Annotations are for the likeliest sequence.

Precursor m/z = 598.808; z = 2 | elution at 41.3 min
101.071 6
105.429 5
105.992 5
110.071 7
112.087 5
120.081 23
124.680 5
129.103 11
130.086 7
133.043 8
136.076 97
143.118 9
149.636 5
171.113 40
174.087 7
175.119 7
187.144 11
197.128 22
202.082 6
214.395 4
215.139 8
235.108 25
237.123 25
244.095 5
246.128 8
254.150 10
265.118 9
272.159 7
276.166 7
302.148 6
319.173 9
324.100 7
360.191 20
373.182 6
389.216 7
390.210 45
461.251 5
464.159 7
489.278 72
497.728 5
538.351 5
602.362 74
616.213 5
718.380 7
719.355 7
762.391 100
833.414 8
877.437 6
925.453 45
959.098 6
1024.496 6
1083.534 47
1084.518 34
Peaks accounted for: 175.119 = y1, 319.173 = y3, 390.210 = y4, 489.278 = y5, 602.362 = y6, 762.391 = y7, 925.453 = y8, 1083.534 = y10, 171.113 = b2, 272.159 = b3, 302.148 = y3-17, 373.182 = y4-17, 254.150 = b3-18, 143.118 = a2, 237.123 = TY-28 internal, 265.118 = TY internal, 324.100 = YC(cam) internal, 112.087 = immonium R-17, 133.043 = immonium C(cam), 136.076 = immonium Y
Candidate: IGTYC(cam)IVASGR [99%]
Mods: carbamidomethylation on C5; Formula: C51H85N15O16S; Calculated mass: 1195.6019 Da; Intensity explained: 67%; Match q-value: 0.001; Source protein: Biotin synthase (bioB, Q70JZ1); Position in protein: 105-115; Species: Bacillus amyloliquefaciens; Observed mass: 1195.601 Da; Residues whose order the peaks leave open: S9-G10

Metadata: Sample source (organism): Bacillus amyloliquefaciens. Sample details: strain: Ba168 (CGMCC 6462); material: culture supernatant proteins; medium: inorganic nitrogen medium (glucose, ammonium sulfate); time: 72 h; extract: ammonium sulfate precipitate, tryptic digest. Proteolysis was carried out with trypsin. The experiment used Q Exactive as its mass spectrometer.